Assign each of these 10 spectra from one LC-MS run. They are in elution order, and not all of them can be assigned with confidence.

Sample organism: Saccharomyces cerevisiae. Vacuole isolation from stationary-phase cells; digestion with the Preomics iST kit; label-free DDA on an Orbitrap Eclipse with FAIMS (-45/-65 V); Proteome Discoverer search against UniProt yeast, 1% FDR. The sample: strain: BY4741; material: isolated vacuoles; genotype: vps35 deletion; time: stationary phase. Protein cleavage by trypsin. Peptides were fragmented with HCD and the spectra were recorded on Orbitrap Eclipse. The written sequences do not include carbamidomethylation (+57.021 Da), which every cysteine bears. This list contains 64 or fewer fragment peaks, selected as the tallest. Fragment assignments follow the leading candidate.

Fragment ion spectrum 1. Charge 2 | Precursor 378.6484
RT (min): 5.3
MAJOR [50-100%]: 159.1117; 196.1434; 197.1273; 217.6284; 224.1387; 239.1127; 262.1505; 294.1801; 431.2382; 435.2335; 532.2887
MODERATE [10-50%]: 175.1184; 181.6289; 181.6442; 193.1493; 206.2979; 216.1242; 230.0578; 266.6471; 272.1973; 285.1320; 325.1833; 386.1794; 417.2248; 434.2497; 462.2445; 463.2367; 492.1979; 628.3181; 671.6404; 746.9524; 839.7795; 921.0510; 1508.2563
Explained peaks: -
Sequences that fit: no peptide assigned
Neutral mass: 755.282 Da

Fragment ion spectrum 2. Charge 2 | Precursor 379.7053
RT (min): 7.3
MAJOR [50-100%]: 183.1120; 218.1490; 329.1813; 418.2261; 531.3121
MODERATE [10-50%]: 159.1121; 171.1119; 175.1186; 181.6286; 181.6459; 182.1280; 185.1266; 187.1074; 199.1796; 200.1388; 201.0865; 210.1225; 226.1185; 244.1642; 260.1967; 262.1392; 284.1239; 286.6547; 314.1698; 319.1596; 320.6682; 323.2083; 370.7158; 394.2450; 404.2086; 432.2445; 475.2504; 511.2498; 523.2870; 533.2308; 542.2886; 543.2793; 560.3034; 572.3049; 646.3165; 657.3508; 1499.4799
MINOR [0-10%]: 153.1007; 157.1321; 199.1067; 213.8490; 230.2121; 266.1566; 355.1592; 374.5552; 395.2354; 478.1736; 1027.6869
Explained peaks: 262.14 y2+ +DK; 319.16 y3+ +G; 432.24 y4+ +I; 560.30 y5+ +Q; 657.35 y6+ +P; 329.18 y6++; 199.11 b2+ +TP; 542.29 y5-H2O+; 543.28 y5-NH3+; 320.67 y6-NH3++; 171.11 a2+; 511.25 internal PQIGD
Sequences that fit:
1. TPQIGDK (probable, 90%)
Precursor mass error: -1.3 ppm | Matched intensity: 28% | Source protein: DNA-directed RNA polymerase I subunit RPA135 (RPA135, P22138) | Neutral mass: 757.396 Da | Residues whose order the peaks leave open: D6-K7

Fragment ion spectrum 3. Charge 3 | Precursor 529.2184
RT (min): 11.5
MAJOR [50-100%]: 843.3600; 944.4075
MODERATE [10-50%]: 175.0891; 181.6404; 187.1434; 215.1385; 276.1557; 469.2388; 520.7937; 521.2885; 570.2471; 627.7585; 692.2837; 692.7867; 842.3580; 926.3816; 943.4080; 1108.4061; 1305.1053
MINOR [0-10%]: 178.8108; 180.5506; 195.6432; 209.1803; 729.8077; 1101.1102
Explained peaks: 276.16 y2+ +EK; 926.38 y8+; 570.25 y10++ +GR; 627.76 y11++ +D; 692.28 y12++ +E; 175.09 a2+; 692.79 y12++ 13C
Sequences that fit:
1. AMEDGRYDEAGDEK (probable, 90%)
Precursor mass error: -1.8 ppm | Matched intensity: 24% | Source protein: Oxysterol-binding protein homolog 2 (OSH2, Q12451) | Neutral mass: 1584.633 Da | Residues whose order the peaks leave open: A1-M2, G5-R6, Y7-D12, E13-K14

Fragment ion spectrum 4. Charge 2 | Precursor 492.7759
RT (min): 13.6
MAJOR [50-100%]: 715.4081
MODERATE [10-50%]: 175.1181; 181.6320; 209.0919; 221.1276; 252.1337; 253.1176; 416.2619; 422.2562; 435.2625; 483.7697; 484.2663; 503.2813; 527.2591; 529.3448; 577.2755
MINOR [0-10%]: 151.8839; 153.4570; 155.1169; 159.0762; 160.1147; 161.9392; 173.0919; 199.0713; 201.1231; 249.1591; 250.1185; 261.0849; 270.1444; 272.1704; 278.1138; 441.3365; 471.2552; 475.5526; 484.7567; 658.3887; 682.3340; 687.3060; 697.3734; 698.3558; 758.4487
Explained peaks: -
Sequences that fit: unknown
Neutral mass: 983.537 Da

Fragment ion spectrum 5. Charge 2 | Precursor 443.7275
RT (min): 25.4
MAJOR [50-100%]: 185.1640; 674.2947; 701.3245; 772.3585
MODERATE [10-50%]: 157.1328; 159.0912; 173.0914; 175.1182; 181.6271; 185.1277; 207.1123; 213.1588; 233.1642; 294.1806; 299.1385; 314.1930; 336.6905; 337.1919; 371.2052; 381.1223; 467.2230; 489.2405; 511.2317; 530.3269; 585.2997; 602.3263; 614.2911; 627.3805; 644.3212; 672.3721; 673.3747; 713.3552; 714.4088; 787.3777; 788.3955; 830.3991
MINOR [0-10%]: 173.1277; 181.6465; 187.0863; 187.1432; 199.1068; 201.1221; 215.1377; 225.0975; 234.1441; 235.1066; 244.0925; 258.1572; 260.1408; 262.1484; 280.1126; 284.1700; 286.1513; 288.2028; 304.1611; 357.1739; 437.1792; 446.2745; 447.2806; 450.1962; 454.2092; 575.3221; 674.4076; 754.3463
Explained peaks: 294.18 y2+ +FK; 454.21 y3+ +C; 511.23 y4+ +G; 674.29 y5+ +Y; 787.38 y6+ +L; 213.16 b2+ +VL; 437.18 y3-NH3+; 185.16 a2+
Sequences that fit:
1. VLYGCFK (probable, 90%)
Precursor mass error: -1.6 ppm | Matched intensity: 19% | Source protein: DNA topoisomerase 2 (TOP2, P06786) | Neutral mass: 885.440 Da | Residues whose order the peaks leave open: F6-K7
Likely co-fragmented peptide: TASPLELR, charge 2, m/z 443.75; its peaks: 173.09 b2+; 175.12 y1+; 288.20 y2+; 357.17 b4+; 530.33 y4+; 627.38 y5+; 714.41 y6+

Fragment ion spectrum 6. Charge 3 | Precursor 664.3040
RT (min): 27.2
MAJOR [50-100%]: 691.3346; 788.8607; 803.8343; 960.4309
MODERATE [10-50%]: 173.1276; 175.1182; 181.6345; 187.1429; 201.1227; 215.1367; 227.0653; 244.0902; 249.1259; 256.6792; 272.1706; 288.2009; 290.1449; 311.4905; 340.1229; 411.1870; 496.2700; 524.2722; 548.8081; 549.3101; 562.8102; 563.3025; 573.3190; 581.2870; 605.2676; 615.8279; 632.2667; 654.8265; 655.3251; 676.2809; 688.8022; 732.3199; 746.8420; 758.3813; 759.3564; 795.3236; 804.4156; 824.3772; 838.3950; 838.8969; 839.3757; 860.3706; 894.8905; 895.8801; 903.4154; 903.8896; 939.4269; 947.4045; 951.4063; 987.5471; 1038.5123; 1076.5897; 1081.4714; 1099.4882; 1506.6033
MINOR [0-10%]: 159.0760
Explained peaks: -
Sequences that fit: no peptide assigned
Neutral mass: 1989.890 Da

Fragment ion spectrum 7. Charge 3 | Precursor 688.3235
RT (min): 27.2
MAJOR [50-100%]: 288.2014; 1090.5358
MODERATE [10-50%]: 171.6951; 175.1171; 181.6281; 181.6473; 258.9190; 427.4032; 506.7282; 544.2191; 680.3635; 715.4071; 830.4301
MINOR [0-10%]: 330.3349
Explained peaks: 175.12 y1+ +R; 288.20 y2+ +I; 715.41 y6+; 830.43 y7+ +D
Sequences that fit:
1. EFRHENESGFDEGQIIR (probable, 90%)
Precursor mass error: -0.9 ppm | Matched intensity: 37% | Source protein: Epsin-2 (ENT2, Q05785) | Neutral mass: 2061.949 Da | Residues whose order the peaks leave open: E1-F10, E12-I15

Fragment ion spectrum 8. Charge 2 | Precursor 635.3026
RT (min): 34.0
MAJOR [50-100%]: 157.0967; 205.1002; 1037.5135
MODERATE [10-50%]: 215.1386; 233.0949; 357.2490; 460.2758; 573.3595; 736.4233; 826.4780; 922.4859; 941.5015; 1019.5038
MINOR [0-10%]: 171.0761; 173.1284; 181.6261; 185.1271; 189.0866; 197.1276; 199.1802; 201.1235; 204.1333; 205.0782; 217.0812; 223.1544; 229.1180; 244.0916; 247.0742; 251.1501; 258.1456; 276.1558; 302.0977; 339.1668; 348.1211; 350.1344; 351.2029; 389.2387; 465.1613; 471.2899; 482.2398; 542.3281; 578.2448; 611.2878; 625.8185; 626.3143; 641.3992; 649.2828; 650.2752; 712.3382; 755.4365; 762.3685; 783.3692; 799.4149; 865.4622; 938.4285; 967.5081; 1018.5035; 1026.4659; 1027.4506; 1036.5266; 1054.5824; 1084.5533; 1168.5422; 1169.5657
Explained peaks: -
Sequences that fit: unassigned
Neutral mass: 1268.591 Da
A peptide near this m/z would explain some peaks: TDIDANVANPLK, charge 2, m/z 635.83; its peaks: 217.08 b2+; 357.25 y3+; 471.29 y4+; 542.33 y5+; 641.40 y6+; 755.44 y7+; 826.48 y8+; 941.50 y9+; 1054.58 y10+

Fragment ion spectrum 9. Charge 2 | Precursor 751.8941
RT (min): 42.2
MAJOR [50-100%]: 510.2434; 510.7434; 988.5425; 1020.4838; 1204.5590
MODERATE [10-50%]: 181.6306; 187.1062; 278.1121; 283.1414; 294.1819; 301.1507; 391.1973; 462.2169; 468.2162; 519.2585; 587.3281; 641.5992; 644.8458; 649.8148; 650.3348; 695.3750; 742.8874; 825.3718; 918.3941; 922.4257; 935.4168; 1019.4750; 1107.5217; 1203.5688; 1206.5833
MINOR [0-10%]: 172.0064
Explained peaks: -
Sequences that fit: no confident match
Neutral mass: 1501.774 Da
A peptide near this m/z would explain some peaks: YNIQNSNTLPSPPGFEGNSSK, charge 3, m/z 751.02; its peaks: 278.11 b2+; 391.20 b3+; 519.26 b4+; 825.37 y8+; 922.43 y9+; 935.42 b8+; 1019.48 y10+; 1203.57 y12+

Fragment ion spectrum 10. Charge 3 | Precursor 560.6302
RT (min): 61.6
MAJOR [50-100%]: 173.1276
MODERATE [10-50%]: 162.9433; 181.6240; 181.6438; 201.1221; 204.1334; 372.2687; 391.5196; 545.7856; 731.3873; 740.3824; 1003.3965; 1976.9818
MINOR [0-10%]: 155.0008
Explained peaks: 204.13 y2+ +GK; 545.79 y9++; 740.38 y12++ +EFL; 201.12 b2+ +SL; 731.39 y12-H2O++; 173.13 a2+
Sequences that fit:
1. SLEFLHNFFVELGK (possible, 60%)
Neutral mass: 1678.869 Da